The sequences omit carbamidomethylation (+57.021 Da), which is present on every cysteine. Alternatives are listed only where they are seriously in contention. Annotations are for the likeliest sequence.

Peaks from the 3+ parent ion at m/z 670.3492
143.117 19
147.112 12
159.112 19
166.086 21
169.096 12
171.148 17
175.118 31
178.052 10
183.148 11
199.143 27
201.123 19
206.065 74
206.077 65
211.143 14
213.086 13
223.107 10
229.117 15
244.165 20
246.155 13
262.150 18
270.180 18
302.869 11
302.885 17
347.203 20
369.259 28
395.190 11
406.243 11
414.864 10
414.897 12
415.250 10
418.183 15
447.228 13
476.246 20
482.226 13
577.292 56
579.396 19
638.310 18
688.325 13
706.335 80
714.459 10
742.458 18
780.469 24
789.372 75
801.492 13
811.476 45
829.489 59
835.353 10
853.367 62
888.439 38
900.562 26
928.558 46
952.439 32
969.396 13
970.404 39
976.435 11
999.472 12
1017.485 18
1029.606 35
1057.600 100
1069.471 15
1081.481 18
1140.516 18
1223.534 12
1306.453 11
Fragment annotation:
* 175.118 = y1 +R
* 246.155 = y2 +A
* 347.203 = y3 +T
* 476.246 = y4 +E
* 577.292 = y5 +T
* 706.335 = y6 +E
* 853.367 = y7 +M(ox)
* 952.439 = y8 +V
* 1081.481 = y9 +E
* 369.259 = b3 +LVR
* 579.396 = b5 +PL
* 742.458 = b6 +Y
* 829.489 = b7 +S
* 415.250 = b7 2+
* 928.558 = b8 +V
* 1057.600 = b9 +E
* 688.325 = y6-H2O
* 789.372 = y7-CH4SO
* 835.353 = y7-H2O
* 418.183 = y7-H2O 2+
* 888.439 = y8-CH4SO
* 1017.485 = y9-CH4SO
* 811.476 = b7-H2O
* 406.243 = b7-H2O 2+
* 714.459 = a6
* 801.492 = a7
* 900.562 = a8
* 1029.606 = a9
* 183.148 = int. PL-CO
* 201.123 = int. VE-CO
* 211.143 = int. PL
* 229.117 = int. VE
Likeliest peptide: LVRPLYSVEVM(ox)ETETAR
Confidence: secure, 99%
Modifications: oxidation on M11 | Formula: C87H145N23O29S | Calculated monoisotopic mass: 2008.0299 Da | Precursor mass error: -2.1 ppm | Organism: Mus musculus | Precursor neutral mass: 2008.026 Da

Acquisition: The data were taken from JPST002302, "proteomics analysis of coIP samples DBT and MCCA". Organism: Mus musculus. Experimental condition: treatment: anti-DBT antibody pull-down. The peptides result from digestion with trypsin. MS instrument: Q Exactive | fragmentation: HCD.